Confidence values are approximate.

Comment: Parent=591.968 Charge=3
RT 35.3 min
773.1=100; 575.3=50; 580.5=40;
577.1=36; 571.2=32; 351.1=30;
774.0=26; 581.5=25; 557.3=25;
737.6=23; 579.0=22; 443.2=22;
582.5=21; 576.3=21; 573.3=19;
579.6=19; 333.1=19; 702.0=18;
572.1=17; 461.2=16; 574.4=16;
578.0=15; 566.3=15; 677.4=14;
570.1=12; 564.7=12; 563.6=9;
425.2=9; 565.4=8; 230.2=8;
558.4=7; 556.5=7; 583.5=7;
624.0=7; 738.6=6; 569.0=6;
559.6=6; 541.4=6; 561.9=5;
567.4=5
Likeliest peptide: TQAAGVAETEKNALTNR (85%)
Mods: none
Formula: C72H124N24O28
Theoretical neutral mass: 1772.9017 Da
Explained intensity: 25%
Backbone bonds with an ion: 4 of 16
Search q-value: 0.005
Observed mass: 1772.882 Da
Annotated peaks:
| m/z | ion |
|---|---|
| 230.2 | b2 |
| 557.3 | y5-NH3 |
| 558.4 | y5-NH3 iso1 |
| 624.0 | y11²⁺ |
| 702.0 | y13²⁺ |
| 737.6 | y14²⁺ |
| 773.1 | y15²⁺ |

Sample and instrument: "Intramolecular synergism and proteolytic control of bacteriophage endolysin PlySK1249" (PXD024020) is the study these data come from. The study covers Streptococcus agalactiae FSL S3-026 and Streptococcus dysgalactiae subsp. equisimilis SK1249. The enzyme used for digestion was trypsin. The fragment scans are low resolution (about ±0.5 m/z).